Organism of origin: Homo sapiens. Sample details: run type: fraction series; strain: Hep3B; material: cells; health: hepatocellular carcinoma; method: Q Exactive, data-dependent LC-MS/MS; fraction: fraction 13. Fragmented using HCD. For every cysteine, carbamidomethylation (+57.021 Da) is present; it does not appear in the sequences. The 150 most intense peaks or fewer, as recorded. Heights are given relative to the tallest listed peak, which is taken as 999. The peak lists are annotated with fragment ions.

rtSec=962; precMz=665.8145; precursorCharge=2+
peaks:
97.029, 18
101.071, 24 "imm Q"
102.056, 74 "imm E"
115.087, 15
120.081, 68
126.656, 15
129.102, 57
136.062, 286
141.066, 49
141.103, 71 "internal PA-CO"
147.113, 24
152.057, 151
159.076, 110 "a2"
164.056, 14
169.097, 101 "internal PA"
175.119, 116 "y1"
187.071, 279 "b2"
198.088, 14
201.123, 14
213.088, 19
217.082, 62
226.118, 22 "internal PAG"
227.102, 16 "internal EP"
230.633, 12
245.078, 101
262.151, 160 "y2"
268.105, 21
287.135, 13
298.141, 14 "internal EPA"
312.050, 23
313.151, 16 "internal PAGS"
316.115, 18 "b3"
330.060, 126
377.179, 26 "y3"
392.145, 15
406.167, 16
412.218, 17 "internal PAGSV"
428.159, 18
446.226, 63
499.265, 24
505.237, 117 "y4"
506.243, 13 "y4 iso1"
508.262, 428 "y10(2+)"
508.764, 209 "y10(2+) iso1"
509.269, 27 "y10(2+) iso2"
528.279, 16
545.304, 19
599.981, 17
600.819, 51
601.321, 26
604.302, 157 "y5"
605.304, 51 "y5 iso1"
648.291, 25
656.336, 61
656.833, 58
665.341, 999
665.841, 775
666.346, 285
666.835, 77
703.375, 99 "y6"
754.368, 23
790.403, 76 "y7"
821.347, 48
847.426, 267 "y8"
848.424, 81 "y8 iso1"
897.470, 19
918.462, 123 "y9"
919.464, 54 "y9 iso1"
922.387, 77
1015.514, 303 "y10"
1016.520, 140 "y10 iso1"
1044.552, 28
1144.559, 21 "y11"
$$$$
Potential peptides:
1. GEEPAGSVVQDSR | confident
Chemical formula: C53H87N17O23
Calculated mass: 1329.6161 Da
Cleavages seen: 11 of 12
Order not shown by the fragments: G1-E2